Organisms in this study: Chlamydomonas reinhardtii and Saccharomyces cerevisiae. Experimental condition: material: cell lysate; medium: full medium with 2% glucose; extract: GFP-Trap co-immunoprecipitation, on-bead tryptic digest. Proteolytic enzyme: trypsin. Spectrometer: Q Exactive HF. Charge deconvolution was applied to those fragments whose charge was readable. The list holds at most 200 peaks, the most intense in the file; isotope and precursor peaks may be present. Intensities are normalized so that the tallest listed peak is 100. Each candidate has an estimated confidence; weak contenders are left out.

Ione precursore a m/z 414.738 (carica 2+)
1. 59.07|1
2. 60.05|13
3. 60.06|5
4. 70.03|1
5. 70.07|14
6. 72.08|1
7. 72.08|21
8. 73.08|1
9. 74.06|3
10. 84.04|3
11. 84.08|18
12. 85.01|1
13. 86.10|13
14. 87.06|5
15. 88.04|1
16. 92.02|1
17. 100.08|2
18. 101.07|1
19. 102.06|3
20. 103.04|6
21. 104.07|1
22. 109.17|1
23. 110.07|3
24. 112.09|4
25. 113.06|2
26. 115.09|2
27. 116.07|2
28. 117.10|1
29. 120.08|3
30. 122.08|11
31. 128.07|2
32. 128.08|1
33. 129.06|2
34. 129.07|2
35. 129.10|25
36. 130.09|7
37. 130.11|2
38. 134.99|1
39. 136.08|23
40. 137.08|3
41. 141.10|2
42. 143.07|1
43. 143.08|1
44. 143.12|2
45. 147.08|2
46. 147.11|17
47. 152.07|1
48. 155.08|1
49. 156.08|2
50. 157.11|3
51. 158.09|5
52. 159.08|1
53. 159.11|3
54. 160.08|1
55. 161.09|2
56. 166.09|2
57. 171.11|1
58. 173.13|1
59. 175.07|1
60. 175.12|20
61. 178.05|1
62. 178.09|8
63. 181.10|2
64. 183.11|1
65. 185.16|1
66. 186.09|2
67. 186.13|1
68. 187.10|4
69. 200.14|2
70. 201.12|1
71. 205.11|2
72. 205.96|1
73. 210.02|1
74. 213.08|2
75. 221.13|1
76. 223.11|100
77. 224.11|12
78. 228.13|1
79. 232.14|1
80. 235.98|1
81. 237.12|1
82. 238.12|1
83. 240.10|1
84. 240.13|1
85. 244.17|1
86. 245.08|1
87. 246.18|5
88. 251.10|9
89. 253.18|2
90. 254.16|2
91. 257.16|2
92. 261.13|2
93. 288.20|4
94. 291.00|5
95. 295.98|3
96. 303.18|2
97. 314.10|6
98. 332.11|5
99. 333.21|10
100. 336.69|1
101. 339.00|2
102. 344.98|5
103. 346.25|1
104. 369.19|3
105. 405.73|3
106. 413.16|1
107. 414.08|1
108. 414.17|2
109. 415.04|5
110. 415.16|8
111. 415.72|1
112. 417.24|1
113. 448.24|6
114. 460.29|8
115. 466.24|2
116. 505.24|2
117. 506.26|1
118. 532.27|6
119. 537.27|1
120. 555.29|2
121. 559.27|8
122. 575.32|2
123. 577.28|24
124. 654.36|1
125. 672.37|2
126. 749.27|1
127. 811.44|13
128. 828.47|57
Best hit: RPDVSVR
Confidence in the match: tentative
Lower-ranked matches: RPEATVR (doubtful)
Measured neutral mass: 827.461 Da
Marked peaks (top candidate):
- 60.05: imm. S
- 70.07: imm. P
- 72.08: imm. V
- 73.08: imm. V isotope
- 88.04: imm. D
- 112.09: imm. R-NH3
- 157.11: y(1)-H2O+
- 158.09: y(1)-NH3+
- 175.12: y(1)+
- 254.16: b(2)+
- 257.16: y(2)-NH3+
- 336.69: y(6)++
- 369.19: b(3)+
- 405.73: precursor-H2O++
- 460.29: y(4)+
- 537.27: b(5)-H2O+
- 555.29: b(5)+
- 575.32: y(5)+
- 654.36: b(6)+
- 672.37: y(6)+
- 828.47: precursor+